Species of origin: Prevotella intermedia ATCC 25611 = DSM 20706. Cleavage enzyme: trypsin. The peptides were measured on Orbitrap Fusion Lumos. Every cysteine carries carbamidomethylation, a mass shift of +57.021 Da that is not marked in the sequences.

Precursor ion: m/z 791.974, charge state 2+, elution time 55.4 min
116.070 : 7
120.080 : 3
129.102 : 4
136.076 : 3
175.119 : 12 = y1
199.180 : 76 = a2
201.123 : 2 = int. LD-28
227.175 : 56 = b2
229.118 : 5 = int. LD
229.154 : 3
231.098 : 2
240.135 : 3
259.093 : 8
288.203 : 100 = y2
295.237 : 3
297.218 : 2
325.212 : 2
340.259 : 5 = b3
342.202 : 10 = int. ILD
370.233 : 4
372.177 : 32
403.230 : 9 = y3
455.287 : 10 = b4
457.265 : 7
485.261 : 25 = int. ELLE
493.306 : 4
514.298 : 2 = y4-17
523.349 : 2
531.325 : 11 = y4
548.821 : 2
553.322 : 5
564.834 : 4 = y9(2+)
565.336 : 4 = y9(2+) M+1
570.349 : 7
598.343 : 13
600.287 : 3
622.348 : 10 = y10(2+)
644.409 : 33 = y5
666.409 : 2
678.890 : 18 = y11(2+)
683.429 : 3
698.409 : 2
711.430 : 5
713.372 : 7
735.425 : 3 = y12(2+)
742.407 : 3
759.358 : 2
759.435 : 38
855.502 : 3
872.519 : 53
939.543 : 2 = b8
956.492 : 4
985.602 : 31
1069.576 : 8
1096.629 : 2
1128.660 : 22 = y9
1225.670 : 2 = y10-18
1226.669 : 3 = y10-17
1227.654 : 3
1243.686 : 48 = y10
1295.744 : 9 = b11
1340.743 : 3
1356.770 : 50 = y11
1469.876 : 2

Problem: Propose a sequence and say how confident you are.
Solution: LILDELLEIKDLR
How sure: high, 99%
Close rivals: nothing close

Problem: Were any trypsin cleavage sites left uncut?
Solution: Cleavage did not occur after K10; the total is 1.

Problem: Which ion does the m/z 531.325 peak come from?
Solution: The ion at m/z 531.325 is y4, corresponding to the last 4 residues (KDLR), charge 1+.

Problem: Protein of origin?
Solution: DUF1015 domain-containing protein (CTM62_02790, A0A2D3L5B7), residues 332 to 344; number of other genes with the same peptide: 1.

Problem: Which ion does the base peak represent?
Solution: That's y2 at m/z 288.203, in other words the last 2 residues (LR), charge 1+.